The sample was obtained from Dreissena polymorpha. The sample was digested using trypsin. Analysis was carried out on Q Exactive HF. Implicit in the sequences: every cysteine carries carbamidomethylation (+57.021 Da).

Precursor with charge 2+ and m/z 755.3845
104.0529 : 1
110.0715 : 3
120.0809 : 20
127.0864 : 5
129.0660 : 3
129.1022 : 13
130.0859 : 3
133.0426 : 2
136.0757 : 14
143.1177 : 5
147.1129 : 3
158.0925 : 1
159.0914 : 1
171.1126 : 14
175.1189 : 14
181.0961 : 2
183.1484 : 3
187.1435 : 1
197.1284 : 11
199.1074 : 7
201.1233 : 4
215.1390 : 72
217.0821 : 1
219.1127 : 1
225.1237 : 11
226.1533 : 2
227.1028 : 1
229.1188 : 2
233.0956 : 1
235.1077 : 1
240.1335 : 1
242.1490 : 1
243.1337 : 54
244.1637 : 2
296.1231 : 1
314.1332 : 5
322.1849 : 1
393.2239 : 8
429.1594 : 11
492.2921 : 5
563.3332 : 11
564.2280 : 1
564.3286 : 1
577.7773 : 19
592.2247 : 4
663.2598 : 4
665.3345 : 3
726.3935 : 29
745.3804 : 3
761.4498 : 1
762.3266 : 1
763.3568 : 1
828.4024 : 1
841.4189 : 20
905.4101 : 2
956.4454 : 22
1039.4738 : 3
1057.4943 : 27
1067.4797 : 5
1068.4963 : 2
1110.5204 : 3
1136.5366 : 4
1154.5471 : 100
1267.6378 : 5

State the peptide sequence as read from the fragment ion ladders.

Precursor record: m/z 755.3845 | charge 2+ | neutral mass 1508.754 Da.

y series, read from the C-terminus, beginning at water plus a proton (19.018):
y1 175.1189: +156.1011 = R
y2 322.1849: +147.0660 = F
y3 393.2239: +71.0390 = A
y4 492.2921: +99.0682 = V
y5 563.3332: +71.0411 = A
y6 726.3935: +163.0603 = Y
y7 841.4189: +115.0254 = D
y8 956.4454: +115.0265 = D
y9 1057.4943: +101.0489 = T
y10 1154.5471: +97.0528 = P
y11 1267.6378: +113.0907 = L/I
From: last y ion; to: whole peptide (MH+); difference: 242.12 = a gap that fits E + L/I, or K + N (order open)

Partial sequence: [242.12 Da]LPTDDYAVAFR. Any L could be I.

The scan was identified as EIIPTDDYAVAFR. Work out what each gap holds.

242.12: EI, 242.127 by calculation
Peptide mass: 1508.751 Da (calculated).

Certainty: firm
Matched peaks: 120.0809: imm(F) | 136.0757: imm(Y) | 143.1177: internal-AV-CO | 158.0925: y1-NH3 | 171.1126: internal-AV | 175.1189: y1 | 181.0961: internal-PT-H2O | 199.1074: internal-PT | 215.1390: a2 | 217.0821: internal-TD | 219.1127: internal-AF | 225.1237: b2-H2O | 235.1077: internal-YA | 242.1490: internal-AVA | 243.1337: b2 | 296.1231: internal-PTD-H2O | 314.1332: internal-PTD | 322.1849: y2 | 393.2239: y3 | 429.1594: internal-PTDD | 492.2921: y4 | 563.3332: y5 | 577.7773: y10 2+ | 592.2247: internal-PTDDY | 663.2598: internal-PTDDYA | 726.3935: y6 | 841.4189: y7 | 956.4454: y8 | 1057.4943: y9 | 1136.5366: y10-H2O | 1154.5471: y10 | 1267.6378: y11